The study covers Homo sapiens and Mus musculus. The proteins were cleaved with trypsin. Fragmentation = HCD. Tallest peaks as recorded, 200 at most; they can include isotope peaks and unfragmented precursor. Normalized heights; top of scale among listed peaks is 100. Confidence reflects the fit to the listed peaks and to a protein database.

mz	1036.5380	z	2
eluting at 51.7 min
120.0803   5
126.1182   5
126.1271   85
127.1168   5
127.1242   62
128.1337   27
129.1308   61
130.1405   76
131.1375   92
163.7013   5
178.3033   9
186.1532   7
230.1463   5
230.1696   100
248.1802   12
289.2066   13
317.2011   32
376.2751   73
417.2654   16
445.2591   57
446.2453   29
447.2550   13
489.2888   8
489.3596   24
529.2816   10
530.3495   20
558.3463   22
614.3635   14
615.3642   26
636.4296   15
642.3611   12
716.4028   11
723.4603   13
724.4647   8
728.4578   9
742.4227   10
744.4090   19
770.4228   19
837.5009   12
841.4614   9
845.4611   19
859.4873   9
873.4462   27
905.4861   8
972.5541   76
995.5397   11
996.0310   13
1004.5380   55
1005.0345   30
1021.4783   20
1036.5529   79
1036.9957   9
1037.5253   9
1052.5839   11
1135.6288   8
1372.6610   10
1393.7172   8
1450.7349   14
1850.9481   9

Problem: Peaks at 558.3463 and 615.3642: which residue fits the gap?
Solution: A difference of 57.0179 is observed; it matches glycine (G), residue mass 57.0215.

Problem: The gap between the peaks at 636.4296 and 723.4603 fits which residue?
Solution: Measured gap 87.0307 versus residue mass 87.0320: a match to serine (S).

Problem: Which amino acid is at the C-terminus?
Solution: Lysine (K).

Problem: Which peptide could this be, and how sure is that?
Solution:
  (tmt)-SQIGEEM(ox)SQNSFIK(tmt) 99%

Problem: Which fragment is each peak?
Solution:
| m/z | ion |
|---|---|
| 120.0803 | Imm-F |
| 126.1182 | tag reporter |
| 126.1271 | tag reporter |
| 127.1242 | tag reporter |
| 128.1337 | tag reporter |
| 129.1308 | tag reporter |
| 130.1405 | tag reporter |
| 131.1375 | tag reporter |
| 230.1696 | intact tag |
| 289.2066 | a1 |
| 317.2011 | b1 |
| 376.2751 | y1 |
| 417.2654 | a2 |
| 445.2591 | b2 |
| 489.3596 | y2 |
| 530.3495 | a3 |
| 558.3463 | b3 |
| 615.3642 | b4 |
| 636.4296 | y3 |
| 723.4603 | y4 |
| 724.4647 | y4 M+1 |
| 744.4090 | b5 |
| 837.5009 | y5 |
| 873.4462 | b6 |
| 1004.5380 | precursor-CH4SO++ |
| 1005.0345 | precursor-CH4SO++ M+1 |
| 1052.5839 | y7 |
| 1135.6288 | y8-CH4SO |
| 1393.7172 | y10-CH4SO |
| 1450.7349 | y11-CH4SO |

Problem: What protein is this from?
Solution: Apoptotic chromatin condensation inducer in the nucleus (ACIN1, Q9UKV3, Homo sapiens), residues 125 to 138; the same sequence is also encoded elsewhere (other genes: 1).

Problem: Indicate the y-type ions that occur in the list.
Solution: y1, y2, y3, y4, y5 and y7.